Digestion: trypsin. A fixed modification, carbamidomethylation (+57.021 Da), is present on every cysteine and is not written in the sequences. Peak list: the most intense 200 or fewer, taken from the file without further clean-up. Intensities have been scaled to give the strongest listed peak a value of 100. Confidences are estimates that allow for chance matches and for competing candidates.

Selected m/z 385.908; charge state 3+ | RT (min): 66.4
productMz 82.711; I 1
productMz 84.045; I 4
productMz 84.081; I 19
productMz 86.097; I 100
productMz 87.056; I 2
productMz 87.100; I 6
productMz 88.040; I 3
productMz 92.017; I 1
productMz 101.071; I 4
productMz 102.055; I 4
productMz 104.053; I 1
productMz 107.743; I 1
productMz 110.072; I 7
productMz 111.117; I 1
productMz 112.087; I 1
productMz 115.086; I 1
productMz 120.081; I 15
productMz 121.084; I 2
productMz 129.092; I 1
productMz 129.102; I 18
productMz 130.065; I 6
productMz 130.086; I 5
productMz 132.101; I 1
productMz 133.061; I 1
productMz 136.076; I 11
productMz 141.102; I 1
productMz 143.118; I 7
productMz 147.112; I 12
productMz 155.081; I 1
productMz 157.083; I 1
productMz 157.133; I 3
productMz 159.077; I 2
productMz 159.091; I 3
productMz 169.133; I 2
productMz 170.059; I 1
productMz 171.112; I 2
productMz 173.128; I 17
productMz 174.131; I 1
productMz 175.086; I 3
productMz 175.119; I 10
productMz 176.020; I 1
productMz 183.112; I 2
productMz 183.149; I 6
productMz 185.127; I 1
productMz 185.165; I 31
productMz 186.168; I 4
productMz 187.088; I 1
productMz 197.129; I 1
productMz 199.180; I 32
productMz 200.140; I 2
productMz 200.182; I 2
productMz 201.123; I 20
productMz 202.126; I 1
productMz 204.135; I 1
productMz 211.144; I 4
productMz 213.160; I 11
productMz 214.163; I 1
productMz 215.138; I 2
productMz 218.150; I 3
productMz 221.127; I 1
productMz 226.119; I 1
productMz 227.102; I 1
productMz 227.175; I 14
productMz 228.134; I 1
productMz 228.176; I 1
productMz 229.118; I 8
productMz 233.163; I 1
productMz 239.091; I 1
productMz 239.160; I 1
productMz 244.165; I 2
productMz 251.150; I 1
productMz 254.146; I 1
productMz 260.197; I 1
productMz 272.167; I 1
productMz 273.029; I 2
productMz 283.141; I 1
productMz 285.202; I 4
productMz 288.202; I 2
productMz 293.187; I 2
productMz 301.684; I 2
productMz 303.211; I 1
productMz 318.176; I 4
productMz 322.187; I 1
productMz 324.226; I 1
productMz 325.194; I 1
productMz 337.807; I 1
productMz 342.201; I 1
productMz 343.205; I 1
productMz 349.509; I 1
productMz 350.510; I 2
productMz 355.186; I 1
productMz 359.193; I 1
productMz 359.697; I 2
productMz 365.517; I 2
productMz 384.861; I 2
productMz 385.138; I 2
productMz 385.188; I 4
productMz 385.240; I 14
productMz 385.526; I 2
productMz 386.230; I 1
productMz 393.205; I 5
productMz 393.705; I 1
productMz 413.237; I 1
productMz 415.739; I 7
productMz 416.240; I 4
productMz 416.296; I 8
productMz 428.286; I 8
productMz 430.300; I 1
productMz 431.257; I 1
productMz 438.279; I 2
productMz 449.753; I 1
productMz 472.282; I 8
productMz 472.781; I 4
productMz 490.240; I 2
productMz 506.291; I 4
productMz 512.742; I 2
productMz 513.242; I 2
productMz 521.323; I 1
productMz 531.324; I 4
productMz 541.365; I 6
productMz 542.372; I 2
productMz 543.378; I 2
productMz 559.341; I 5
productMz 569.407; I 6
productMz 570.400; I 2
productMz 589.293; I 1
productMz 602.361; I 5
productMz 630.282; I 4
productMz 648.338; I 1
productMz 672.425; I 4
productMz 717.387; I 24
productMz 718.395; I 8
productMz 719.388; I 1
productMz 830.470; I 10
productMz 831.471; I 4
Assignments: immonium L/I (86.10) | a2 (185.17) | y6 (717.39) | immonium K-NH3 (84.08) | y1-H2O (129.10) | y1 (147.11) | b2 (213.16) | y7 (830.47) | y3 (416.30) | y8++ (472.28) | y6 13C (718.40) | y7++ (415.74) | immonium L/I 13C (87.10) | y1-NH3 (130.09) | y5 (602.36) | y7++ 13C (416.24) | y7 13C (831.47) | y8++ 13C (472.78) | y2-H2O (285.20) | y4 (531.32) | a2 13C (186.17) | immonium D (88.04) | y3-NH3++ (200.14) | y5++ (301.68) | immonium R-NH3 (112.09) | y6++ (359.19) | internal LLD (342.20) | internal LLDA (413.24) | y2 (303.21) | b2 13C (214.16)
Rank 1: VLLLDADIRK, low, 50%; VLLIDADLRK, low, 50%
Leucine and isoleucine cannot be told apart here.